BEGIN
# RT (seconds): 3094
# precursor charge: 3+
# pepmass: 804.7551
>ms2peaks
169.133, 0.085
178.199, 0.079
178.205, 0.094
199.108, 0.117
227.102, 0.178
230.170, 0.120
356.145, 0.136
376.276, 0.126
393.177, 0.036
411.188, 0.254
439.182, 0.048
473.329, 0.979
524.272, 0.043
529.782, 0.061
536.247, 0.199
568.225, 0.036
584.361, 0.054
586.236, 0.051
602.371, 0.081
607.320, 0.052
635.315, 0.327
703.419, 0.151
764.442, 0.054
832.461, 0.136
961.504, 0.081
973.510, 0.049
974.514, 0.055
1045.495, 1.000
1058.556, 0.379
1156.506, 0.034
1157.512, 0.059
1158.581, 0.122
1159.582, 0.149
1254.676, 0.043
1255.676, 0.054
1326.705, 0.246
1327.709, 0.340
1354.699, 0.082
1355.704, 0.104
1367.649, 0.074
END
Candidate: YRSEVPPTDIPVPEETEPK[TMT6plex]
Estimated confidence: almost certain
Modifications: a TMT 6/10/11-plex tag on K19
Elemental formula: C105[13C]4H171N24[15N]O36
Calculated monoisotopic mass: 2411.2423 Da
Mass error: +0.5 ppm
Bond coverage: 11 of 18
Stretches of unproven order: Y1-E4, P6-D9, P11-V12
Annotated peaks: 199.108 = internal-PT | 227.102 = internal-PE | 230.170 = intact tag | 356.145 = internal-PEE | 376.276 = y1 | 411.188 = internal-PPTD | 473.329 = y2 | 524.272 = internal-PPTDI | 529.782 = y7 2+ | 536.247 = b4 | 584.361 = y3-H2O | 586.236 = internal-PEETE | 602.371 = y3 | 607.320 = a5 | 635.315 = b5 | 703.419 = y4 | 832.461 = y5 | 961.504 = y6 | 1045.495 = b9 | 1058.556 = y7 | 1158.581 = b10 | 1159.582 = b10 iso1 | 1254.676 = y9 | 1255.676 = y9 iso1 | 1326.705 = a12 | 1327.709 = a12 iso1 | 1354.699 = b12 | 1355.704 = b12 iso1

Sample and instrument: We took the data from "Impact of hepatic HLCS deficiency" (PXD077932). This one is from Mus musculus. Experimental condition: run type: fraction series; material: liver; genotype: Hlcs floxed; time: 24 h fasted; tmt mix: eGFP-injected control and iCre-injected Hlcs liver knockout; fraction: 6. Proteins were digested with trypsin. Measured on Orbitrap Fusion Lumos (HCD).